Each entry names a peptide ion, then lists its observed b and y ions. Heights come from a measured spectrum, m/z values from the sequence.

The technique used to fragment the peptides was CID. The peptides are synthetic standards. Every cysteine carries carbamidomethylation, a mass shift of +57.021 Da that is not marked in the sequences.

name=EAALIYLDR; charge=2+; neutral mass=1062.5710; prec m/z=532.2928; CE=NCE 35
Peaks
175.119  50 y1,
201.087  20 b2,
272.124  40 b3,
290.146  90 y2,
340.192  30 y5²⁺,
385.208  80 b4,
396.734  20 y6²⁺,
403.230  150 y3,
432.253  20 y7²⁺,
498.292  150 b5,
566.293  1000 y4,
661.356  30 b6,
679.377  460 y5,
774.440  30 b7,
792.461  70 y6,
863.499  50 y7
END

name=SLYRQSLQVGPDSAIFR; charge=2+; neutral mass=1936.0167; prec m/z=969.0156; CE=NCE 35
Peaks
322.187  20 y2,
435.271  10 y3,
506.309  20 y4,
520.288  60 b4,
593.341  1000 y5,
648.346  30 b5,
708.367  20 y6,
709.375  20 y13²⁺,
735.378  20 b6,
787.426  30 y14²⁺,
805.420  60 y7,
848.462  50 b7,
862.442  280 y8,
868.958  20 y15²⁺,
925.500  30 y16²⁺,
961.510  230 y9,
976.521  60 b8,
1075.589  150 b9,
1089.569  60 y10,
1132.611  60 b10,
1202.653  60 y11,
1229.664  20 b11,
1289.685  80 y12,
1344.691  980 b12,
1417.743  60 y13,
1431.723  20 b13,
1502.760  30 b14,
1615.844  30 b15,
1736.908  10 y15,
1762.912  60 b16
END

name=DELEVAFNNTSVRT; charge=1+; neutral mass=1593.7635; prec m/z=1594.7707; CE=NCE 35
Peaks
563.315  10 y5,
657.309  10 b6,
677.358  10 y6,
791.401  20 y7,
938.469  20 y8,
1009.506  40 y9,
1108.575  300 y10,
1237.617  20 y11,
1350.701  360 y12,
1475.713  190 b13,
1479.744  1000 y13
END

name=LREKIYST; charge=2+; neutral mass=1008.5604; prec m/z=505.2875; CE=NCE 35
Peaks
207.098  239 y2,
270.192  119 b2,
320.711  45 b5²⁺,
370.161  104 y3,
399.235  119 b3,
402.242  702 b6²⁺,
445.758  672 b7²⁺,
448.745  45 y7²⁺,
483.245  149 y4,
527.330  403 b4,
611.340  45 y5,
640.414  896 b5,
740.383  90 y6,
803.477  1000 b6,
890.509  45 b7
END

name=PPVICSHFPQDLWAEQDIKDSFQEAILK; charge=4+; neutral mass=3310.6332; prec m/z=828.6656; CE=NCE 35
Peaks
260.197  50 y2,
294.181  50 b3,
351.213  10 y6²⁺,
373.281  80 y3,
396.197  150 b7²⁺,
407.265  50 b4,
424.747  20 y7²⁺,
444.318  70 y4,
469.731  170 b8²⁺,
512.275  30 y13³⁺,
518.258  20 b9²⁺,
555.289  40 y14³⁺,
567.296  50 b5,
573.361  50 y5,
578.968  50 y15³⁺,
582.287  90 b10²⁺,
589.824  100 y10²⁺,
639.800  420 b11²⁺,
640.995  140 y16³⁺,
646.366  320 y11²⁺,
654.328  60 b6,
678.690  40 y17³⁺,
696.342  280 b12²⁺,
703.880  40 y12²⁺,
717.032  40 y18³⁺,
754.705  220 b19³⁺,
759.718  150 y19³⁺,
767.909  180 y13²⁺,
789.382  110 b13²⁺,
791.387  340 b7,
792.069  970 y20³⁺,
793.048  480 b20³⁺,
832.430  20 y14²⁺,
841.092  180 y21³⁺,
848.488  80 y7,
867.949  160 y15²⁺,
871.081  20 b22³⁺,
886.778  50 y22³⁺,
889.422  220 b15²⁺,
913.767  30 b23³⁺,
915.789  50 y23³⁺,
935.520  110 y8,
938.455  590 b8,
953.451  90 b16²⁺,
956.781  140 b24³⁺,
960.989  360 y16²⁺,
969.132  120 y24³⁺,
980.460  110 b25³⁺,
1006.827  220 y25³⁺,
1010.965  480 b17²⁺,
1017.531  250 y17²⁺,
1018.155  160 b26³⁺,
1035.508  40 b9,
1039.850  140 y26³⁺,
1050.547  310 y9,
1055.850  50 b27³⁺,
1067.507  180 b18²⁺,
1072.201  520 y27³⁺,
1075.044  380 y18²⁺,
1131.554  40 b19²⁺,
1139.073  100 y19²⁺,
1163.567  40 b10,
1178.642  170 y10,
1187.600  1000 y20²⁺,
1189.068  390 b20²⁺,
1232.584  30 b21²⁺,
1261.134  70 y21²⁺,
1278.594  40 b11,
1291.726  50 y11,
1306.118  40 b22²⁺,
1329.664  20 y22²⁺,
1373.180  20 y23²⁺,
1391.678  30 b12,
1406.753  30 y12,
1453.195  10 y24²⁺,
1509.737  10 y25²⁺,
1577.757  20 b13,
1734.891  20 y15
END

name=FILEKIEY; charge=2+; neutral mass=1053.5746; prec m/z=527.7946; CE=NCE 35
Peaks
182.081  70 y1,
261.160  320 b2,
311.124  10 y2,
374.244  50 b3,
397.718  50 y6²⁺,
437.258  30 b7²⁺,
454.260  80 y7²⁺,
503.286  30 b4,
552.303  30 y4,
631.381  10 b5,
681.345  140 y5,
744.465  50 b6,
794.429  1000 y6,
873.508  210 b7,
907.513  10 y7
END

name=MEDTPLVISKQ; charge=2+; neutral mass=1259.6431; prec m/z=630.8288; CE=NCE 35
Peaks
261.090  220 b2,
275.171  140 y2,
362.203  690 y3,
376.117  200 b3,
392.750  30 y7²⁺,
443.274  10 y8²⁺,
475.287  830 y4,
477.165  470 b4,
500.787  30 y9²⁺,
557.794  60 b10²⁺,
565.309  50 y10²⁺,
574.218  270 b5,
687.302  160 b6,
784.493  1000 y7,
786.370  460 b7,
885.540  200 y8,
899.454  590 b8,
986.486  120 b9,
1000.567  520 y9,
1114.581  250 b10,
1129.610  80 y10
END

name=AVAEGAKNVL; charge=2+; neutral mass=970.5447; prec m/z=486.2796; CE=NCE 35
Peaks
171.113  136 b2,
231.170  34 y2,
242.150  85 b3,
371.193  288 b4,
401.227  203 y8²⁺,
420.732  1000 b9²⁺,
428.214  68 b5,
450.761  34 y9²⁺,
473.308  102 y4,
499.251  102 b6,
544.345  68 y5,
601.367  339 y6,
627.346  68 b7,
730.409  153 y7,
741.389  491 b8,
801.446  424 y8,
840.457  729 b9
END

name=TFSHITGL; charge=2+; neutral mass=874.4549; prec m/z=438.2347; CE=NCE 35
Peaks
132.102  50 y1,
189.123  240 y2,
249.123  270 b2,
290.171  120 y3,
344.177  20 b6²⁺,
372.687  50 b7²⁺,
387.711  40 y7²⁺,
403.255  40 y4,
473.214  30 b4,
540.314  40 y5,
586.298  170 b5,
627.346  1000 y6,
687.346  390 b6,
744.367  200 b7,
774.414  40 y7
END

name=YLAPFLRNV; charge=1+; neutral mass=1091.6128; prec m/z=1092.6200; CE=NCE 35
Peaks
388.230  30 y3,
445.245  20 b4,
501.314  60 y4,
592.313  100 b5,
648.383  20 y5,
705.397  250 b6,
745.436  580 y6,
816.473  270 y7,
861.498  1000 b7,
929.557  90 y8,
975.541  730 b8
END

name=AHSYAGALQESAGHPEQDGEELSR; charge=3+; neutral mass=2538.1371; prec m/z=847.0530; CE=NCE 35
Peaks
296.135  20 b3,
459.199  10 b4,
504.278  20 y4,
530.236  50 b5,
531.739  10 y9²⁺,
580.265  40 y10²⁺,
587.257  10 b6,
648.794  20 y11²⁺,
658.294  30 b7,
677.305  30 y12²⁺,
690.342  150 y6,
712.824  20 y13²⁺,
756.340  50 y14²⁺,
771.378  20 b8,
805.369  20 y7,
820.861  30 y15²⁺,
884.890  30 y16²⁺,
899.437  10 b9,
925.409  50 b18²⁺,
933.427  30 y8,
941.432  90 y17²⁺,
976.951  60 y18²⁺,
1005.462  340 y19²⁺,
1018.441  20 b20²⁺,
1028.480  10 b10,
1040.980  230 y20²⁺,
1082.962  10 b21²⁺,
1122.512  770 y21²⁺,
1139.504  10 b22²⁺,
1159.523  250 y10,
1166.028  1000 y22²⁺,
1243.570  20 b13,
1296.582  10 y11,
1353.603  30 y12,
1380.629  10 b14,
1511.672  10 y14
END

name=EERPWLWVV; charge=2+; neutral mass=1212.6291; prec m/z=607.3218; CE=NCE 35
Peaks
217.155  60 y2,
403.234  50 y3,
415.194  20 b3,
499.248  120 b7²⁺,
548.782  1000 b8²⁺,
799.450  20 y6,
811.410  80 b6,
997.489  150 b7,
1096.557  20 b8
END